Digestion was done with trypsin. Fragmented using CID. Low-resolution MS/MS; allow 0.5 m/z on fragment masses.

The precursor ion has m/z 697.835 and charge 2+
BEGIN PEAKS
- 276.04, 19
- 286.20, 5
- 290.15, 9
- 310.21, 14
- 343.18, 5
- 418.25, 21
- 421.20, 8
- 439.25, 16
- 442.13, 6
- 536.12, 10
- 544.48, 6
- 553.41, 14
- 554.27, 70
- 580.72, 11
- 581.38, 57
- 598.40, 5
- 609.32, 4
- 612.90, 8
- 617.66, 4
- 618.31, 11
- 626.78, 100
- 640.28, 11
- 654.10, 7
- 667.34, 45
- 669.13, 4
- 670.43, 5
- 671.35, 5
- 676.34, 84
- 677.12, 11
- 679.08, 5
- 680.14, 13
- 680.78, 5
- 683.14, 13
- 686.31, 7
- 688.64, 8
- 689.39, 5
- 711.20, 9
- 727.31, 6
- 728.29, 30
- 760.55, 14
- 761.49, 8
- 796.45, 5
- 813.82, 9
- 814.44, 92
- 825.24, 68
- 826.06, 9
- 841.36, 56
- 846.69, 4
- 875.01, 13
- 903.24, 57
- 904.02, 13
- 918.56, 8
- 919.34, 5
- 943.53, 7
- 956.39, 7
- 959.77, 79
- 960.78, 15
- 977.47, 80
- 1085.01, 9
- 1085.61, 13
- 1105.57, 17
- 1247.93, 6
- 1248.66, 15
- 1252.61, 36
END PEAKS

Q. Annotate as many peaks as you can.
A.
- y2, 310.21
- y3, 439.25
- y4, 554.27
- y5, 667.34
- y6, 814.44
- y7, 977.47
- y8, 1105.57
- y9, 1252.61
- y9²⁺, 626.78
- b2, 290.15
- b3, 418.25
- b4, 581.38
- b5, 728.29
- b6, 841.36
- b7, 956.39
- b8, 1085.61
- b9, 1248.66
- y3-H2O, 421.20
- y6-H2O, 796.45
- y8²⁺ or a4, 553.41

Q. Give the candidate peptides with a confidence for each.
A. {"[+43.0058]-VFQYFLDEYK": "90%"}